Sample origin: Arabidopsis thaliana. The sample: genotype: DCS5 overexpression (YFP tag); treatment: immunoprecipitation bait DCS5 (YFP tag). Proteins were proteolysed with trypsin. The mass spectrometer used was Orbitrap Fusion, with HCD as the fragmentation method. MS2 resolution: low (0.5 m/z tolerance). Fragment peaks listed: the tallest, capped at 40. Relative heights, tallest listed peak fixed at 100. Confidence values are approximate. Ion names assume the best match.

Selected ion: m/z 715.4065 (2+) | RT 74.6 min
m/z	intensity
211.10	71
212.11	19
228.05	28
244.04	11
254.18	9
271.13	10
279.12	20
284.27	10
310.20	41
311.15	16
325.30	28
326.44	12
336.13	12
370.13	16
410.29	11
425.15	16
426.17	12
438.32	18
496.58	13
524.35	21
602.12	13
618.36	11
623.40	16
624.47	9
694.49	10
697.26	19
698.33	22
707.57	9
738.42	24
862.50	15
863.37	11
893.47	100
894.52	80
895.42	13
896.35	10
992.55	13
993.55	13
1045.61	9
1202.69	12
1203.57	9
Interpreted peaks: y2 +DH = 271.13, y3 +V = 370.13, y6 +DLV = 697.26, y8 +PV = 893.47, y9 +V = 992.55, y11 +PL = 1202.69, y11++ = 602.12, b2 +IN = 228.05, b3 +P = 325.30, b4 +L = 438.32, b2-NH3 = 211.10, a4 = 410.29, y11 iso1 = 1203.57
Assignment: INPLVPVDLVVDH 99%
Mods: none | Chemical formula: C66H108N16O19 | Calculated mass: 1428.7977 Da | Mass error: +0.5 ppm | Matched intensity: 43% | Bonds covered: 7 of 12 | Precursor neutral mass: 1428.798 Da